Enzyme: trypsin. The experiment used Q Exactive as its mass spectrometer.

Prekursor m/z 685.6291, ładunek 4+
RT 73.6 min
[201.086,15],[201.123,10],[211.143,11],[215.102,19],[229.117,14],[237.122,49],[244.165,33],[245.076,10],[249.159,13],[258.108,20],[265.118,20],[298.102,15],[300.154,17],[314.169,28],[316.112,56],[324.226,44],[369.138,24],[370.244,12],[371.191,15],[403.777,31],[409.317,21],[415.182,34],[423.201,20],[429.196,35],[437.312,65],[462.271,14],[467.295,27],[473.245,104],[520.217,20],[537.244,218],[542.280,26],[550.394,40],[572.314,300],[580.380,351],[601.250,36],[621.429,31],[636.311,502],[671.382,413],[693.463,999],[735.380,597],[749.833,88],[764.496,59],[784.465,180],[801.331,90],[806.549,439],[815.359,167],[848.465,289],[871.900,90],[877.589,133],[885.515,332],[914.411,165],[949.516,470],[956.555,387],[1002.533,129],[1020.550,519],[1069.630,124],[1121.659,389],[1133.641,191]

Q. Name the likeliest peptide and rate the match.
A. AGKPLLIIAEDVEGEALATLVVNTM[+15.9949]R (very strong)

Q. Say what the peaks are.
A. 201.09 is AE internal, 201.12 is VE-28 internal, 211.14 is PL internal, 215.10 is DV internal, 229.12 is VE internal, 245.08 is ED internal, 258.11 is GEA internal, 298.10 is AED-18 internal, 314.17 is IAE internal, 316.11 is AED internal, 324.23 is PLL internal, 371.19 is GEAL internal, 403.78 is b8^2, 415.18 is AEDV internal, 423.20 is y3, 429.20 is IAED internal, 437.31 is PLLI internal, 467.30 is b5, 473.25 is y4-64, 520.22 is y4-17, 537.24 is y4, 550.39 is PLLII internal, 572.31 is y5-64, 580.38 is b6, 621.43 is PLLIIA internal, 636.31 is y5, 671.38 is y6-64, 693.46 is b7, 735.38 is y6, 784.47 is y7-64, 806.55 is b8, 848.47 is y7, 877.59 is b9, 885.52 is y8-64, 949.52 is y8, 956.56 is y9-64, 1002.53 is y9-18, 1020.55 is y9, 1069.63 is y10-64, 1121.66 is b11, 1133.64 is y10

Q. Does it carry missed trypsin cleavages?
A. Zero missed sites.

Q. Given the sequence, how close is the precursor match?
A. -0.6 ppm, based on a calculated m/z of 685.6295.

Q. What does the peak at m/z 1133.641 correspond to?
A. The m/z 1133.641 peak is y10, meaning the last 10 residues (LATLVVNTMR), charge 1+.

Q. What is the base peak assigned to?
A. m/z 693.463 is due to b7, that is, the first 7 residues (AGKPLLI), charge 1+.